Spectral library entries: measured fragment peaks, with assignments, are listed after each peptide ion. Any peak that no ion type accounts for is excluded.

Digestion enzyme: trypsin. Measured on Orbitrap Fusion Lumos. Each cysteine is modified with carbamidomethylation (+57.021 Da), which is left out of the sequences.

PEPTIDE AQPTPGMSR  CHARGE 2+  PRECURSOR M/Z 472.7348
101.0707	10	Q immonium
175.1190	9	y1
183.0762	20	b2-NH3
200.1024	21	b2
450.2133	5	y4
530.2416	6	y5-NH3
547.2642	66	y5
648.3076	6	y6
727.3544	10	y7-H2O
745.3642	100	y7
Match confidence: 98%

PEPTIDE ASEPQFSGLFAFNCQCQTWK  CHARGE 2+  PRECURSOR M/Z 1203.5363
101.0706	6	Q immonium
102.0544	6	E immonium
120.0802	8	F immonium
141.0652	5	b2-H2O
147.1121	7	y1
159.0908	6	W immonium
198.1236	14	internal PQ-CO
209.0921	6	internal EP-H2O
226.1181	100	internal PQ
227.1003	4	internal EP
270.1082	8	b3-H2O
288.1310	4	internal TW
289.0963	10	internal CQ
333.1909	15	y2
373.1856	35	internal PQF
389.2187	5	internal GLFA
390.1453	4	internal CQT
434.2398	16	y3
460.2182	10	internal PQFS
513.2331	4	b5
517.2397	6	internal PQFSG
545.2721	7	y4-NH3
562.2941	14	y4
630.3237	14	internal PQFSGL
705.3076	5	y5-NH3
722.3295	29	y5
833.3608	8	y6-NH3
850.3860	9	y6
993.3897	6	y7-NH3
1010.4140	23	y7
1107.4301	8	y8-NH3
1124.4591	32	y8
1271.5299	35	y9
1342.5590	40	y10
1489.6176	12	y11
1746.7596	4	y14
Match confidence: 99%

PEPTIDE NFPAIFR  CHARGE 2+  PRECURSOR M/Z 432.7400
120.0805	25	F immonium
141.1019	5	internal PA-CO
158.0923	2	y1-NH3
169.0968	10	internal PA
175.1185	10	y1
234.1231	43	a2
261.1569	2	internal IF
262.1183	2	b2
282.1804	6	internal PAI
305.1602	6	y2-NH3
322.1865	5	y2
418.2433	2	y3-NH3
429.2490	1	internal FPAI
435.2701	11	y3
506.3074	28	y4
586.3335	6	y5-NH3
603.3595	100	y5
Match confidence: 99%

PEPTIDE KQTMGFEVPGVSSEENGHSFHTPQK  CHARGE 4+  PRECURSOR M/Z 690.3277
102.0547	5	E immonium
110.0710	10	H immonium
120.0803	9	b2-H2O++
127.0863	4	internal PG-CO
129.1019	9	y1-H2O
147.1128	6	y1
155.0810	17	internal PG
226.1185	7	internal PQ
254.1501	8	internal VPG
372.2227	21	y3
433.2096	4	internal GFEV
473.2743	4	y4
546.2711	5	b5
641.2990	5	y11++
693.3293	5	b6
792.8507	20	y14++
822.3805	45	b7
827.4070	6	y7-NH3
844.4288	7	y7
910.4116	11	y17-H2O++
921.4485	28	b8
981.4926	4	y8
1566.6855	10	y14-H2O
1683.7662	8	y15
1740.7878	21	y16
1837.8440	100	y17
Match confidence: 99%